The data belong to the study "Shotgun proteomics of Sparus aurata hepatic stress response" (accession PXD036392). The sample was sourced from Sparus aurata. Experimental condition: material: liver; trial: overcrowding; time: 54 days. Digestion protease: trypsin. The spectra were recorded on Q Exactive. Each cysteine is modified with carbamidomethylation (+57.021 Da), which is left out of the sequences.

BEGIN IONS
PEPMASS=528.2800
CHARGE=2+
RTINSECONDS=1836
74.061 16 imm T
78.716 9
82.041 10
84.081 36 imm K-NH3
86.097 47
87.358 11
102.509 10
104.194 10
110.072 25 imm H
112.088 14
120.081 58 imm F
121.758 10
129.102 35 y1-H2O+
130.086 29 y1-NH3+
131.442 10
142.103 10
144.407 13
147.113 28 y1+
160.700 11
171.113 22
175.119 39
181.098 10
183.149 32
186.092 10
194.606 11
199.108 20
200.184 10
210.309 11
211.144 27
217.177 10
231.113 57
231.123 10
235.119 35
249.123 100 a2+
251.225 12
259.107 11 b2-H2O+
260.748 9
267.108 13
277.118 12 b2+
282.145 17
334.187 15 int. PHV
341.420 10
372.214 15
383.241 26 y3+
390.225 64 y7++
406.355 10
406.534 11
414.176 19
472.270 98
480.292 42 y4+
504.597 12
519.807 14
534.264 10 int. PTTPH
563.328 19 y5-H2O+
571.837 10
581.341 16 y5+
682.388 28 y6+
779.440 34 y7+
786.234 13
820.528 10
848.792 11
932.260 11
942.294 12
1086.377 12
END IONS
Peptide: EFPTTPHVK
Confidence in the match: confident, 99%
Lower-ranked matches: none
Mods: none
Molecular formula: C49H74N12O14
Theoretical neutral mass: 1054.5447 Da
Precursor mass error: +0.7 ppm
Share of listed intensity explained: 43%
Bonds covered: 6 of 8
Source protein: UTP--glucose-1-phosphate uridylyltransferase (UGP2, A0A671TYX6)
Residues: 437-445
Species: Sparus aurata
Stretches of unproven order: E1-F2, H7-V8